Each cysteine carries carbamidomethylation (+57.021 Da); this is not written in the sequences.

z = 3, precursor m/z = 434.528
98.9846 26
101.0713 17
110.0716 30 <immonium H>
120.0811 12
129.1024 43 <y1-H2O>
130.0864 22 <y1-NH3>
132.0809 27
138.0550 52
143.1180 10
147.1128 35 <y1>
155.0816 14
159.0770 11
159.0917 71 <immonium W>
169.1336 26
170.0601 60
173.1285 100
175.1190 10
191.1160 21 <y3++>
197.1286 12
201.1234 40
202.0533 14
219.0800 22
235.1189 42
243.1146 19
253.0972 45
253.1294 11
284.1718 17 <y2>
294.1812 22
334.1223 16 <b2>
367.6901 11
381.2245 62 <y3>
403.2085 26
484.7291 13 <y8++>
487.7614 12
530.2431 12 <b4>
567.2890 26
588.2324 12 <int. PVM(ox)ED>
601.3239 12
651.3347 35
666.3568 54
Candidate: WM(ox)PVM(ox)EDPHK
How sure: almost certain
Modifications: oxidation on M2 and oxidation on M5
Chemical formula: C57H84N14O17S2
Monoisotopic mass: 1300.5580 Da
Protein match: Alanine--glyoxylate aminotransferase 1 (COPRO5265_1352, B5Y5X4)
Protein positions: 228-237
Order taken from the database: W1-M2, P3-V4, M5-D7

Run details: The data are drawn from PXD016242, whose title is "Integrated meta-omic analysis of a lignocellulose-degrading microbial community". The sample: organism: SEM1b microbial consortium (Ruminiclostridium thermocellum, Coprothermobacter proteolyticus, Methanothermobacter thermautotrophicus and others); material: cells from culture; medium: spruce cellulose medium; time: 38 h. Digestion enzyme: trypsin. Recorded with HCD fragmentation (instrument: Q Exactive).